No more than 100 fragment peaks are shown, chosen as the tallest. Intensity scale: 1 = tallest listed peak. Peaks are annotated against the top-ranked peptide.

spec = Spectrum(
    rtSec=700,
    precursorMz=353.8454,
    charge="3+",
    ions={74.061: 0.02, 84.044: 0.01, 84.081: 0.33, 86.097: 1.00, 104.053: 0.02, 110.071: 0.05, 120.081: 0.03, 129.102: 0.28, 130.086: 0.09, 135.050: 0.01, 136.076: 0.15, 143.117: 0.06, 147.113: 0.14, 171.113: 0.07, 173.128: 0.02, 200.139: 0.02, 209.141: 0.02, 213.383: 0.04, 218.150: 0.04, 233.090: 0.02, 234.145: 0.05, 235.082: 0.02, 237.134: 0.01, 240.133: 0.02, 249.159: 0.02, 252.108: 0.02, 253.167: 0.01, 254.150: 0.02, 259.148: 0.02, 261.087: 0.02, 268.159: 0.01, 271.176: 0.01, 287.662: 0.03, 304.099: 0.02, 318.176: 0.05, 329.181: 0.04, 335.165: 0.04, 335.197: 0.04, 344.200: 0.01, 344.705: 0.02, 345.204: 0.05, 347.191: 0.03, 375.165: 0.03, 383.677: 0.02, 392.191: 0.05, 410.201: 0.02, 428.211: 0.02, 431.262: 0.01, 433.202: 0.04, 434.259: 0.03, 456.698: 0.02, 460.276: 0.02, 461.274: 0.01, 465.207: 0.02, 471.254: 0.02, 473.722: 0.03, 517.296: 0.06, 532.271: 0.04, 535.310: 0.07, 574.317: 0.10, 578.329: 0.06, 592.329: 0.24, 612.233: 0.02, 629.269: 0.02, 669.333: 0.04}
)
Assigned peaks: [(147.113, "y1"), (74.061, "y1++"), (433.202, "y4"), (532.271, "y5"), (669.333, "y6"), (335.165, "y6++"), (392.191, "y7++"), (473.722, "y8++"), (129.102, "y1-H2O"), (130.086, "y1-NH3"), (383.677, "y7-NH3++"), (465.207, "y8-NH3++"), (259.148, "b2-H2O"), (249.159, "a2"), (209.141, "internal HV-CO"), (237.134, "internal HV"), (252.108, "internal NH"), (84.081, "K-NH3 immonium"), (86.097, "L/I immonium"), (110.071, "H immonium"), (136.076, "Y immonium")]
Call: IYNHVNGDK
P(correct): 0.99
Mods: none
Chemical formula: C46H70N14O15
Monoisotopic mass: 1058.5145 Da
Share of listed intensity explained: 60%
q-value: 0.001
Measured neutral mass: 1058.514 Da

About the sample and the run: Sample origin: Maribacter sp. MAR_2009_72. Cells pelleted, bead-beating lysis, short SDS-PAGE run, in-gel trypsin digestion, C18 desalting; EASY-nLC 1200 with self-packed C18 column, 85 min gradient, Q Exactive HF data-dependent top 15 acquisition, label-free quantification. Sample details: strain: MAR_2009_72 (DSM 29384); material: cells; medium: HaHa_100V with 0.3 g/L casamino acids; treatment: galactose; dose: 2 g/L; time: harvest at OD600 0.25. Digestion was done with trypsin. Instrument: Q Exactive HF, HCD.